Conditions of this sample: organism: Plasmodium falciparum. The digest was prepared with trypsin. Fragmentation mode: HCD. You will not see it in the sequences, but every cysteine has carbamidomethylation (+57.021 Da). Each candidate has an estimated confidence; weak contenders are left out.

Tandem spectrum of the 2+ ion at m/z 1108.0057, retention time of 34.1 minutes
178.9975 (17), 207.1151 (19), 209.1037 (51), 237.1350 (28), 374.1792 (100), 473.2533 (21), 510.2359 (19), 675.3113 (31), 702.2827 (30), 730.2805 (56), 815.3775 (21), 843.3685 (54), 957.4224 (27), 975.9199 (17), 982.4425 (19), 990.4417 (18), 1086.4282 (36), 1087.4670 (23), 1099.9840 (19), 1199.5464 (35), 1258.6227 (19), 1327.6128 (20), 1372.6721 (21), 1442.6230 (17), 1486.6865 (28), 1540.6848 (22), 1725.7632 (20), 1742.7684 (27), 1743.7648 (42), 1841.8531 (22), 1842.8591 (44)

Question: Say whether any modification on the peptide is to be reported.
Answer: Nope.

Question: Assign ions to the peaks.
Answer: 374.1792 (y3+ +HAF); 473.2533 (y4+ +V); 675.3113 (y6+ +SD); 1258.6227 (y11+); 1372.6721 (y12+ +N); 730.2805 (b6+); 843.3685 (b7+ +L); 957.4224 (b8+ +N); 1086.4282 (b9+ +E); 1199.5464 (b10+ +I); 1327.6128 (b11+ +Q); 1540.6848 (b13+ +NV); 1742.7684 (b15+ +SD); 1841.8531 (b16+ +V); 982.4425 (y17-NH3++); 1725.7632 (b15-NH3+); 207.1151 (a2+); 815.3775 (a7+); 209.1037 (internal HA); 237.1350 (internal VH); 1743.7648 (b15+ isotope); 1842.8591 (b16+ isotope)

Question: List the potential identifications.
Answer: SFDNEHLNEIQNVSDVHAF, probability 0.99

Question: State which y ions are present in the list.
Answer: y3, y4, y6, y11 and y12.

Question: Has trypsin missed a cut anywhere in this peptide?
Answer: No missed sites.

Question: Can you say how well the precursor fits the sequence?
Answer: The expected m/z is 1108.0062, making the error -0.4 ppm.

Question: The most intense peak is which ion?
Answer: m/z 374.1792 is labelled y3+, which refers to the last 3 residues (HAF), charge 1+.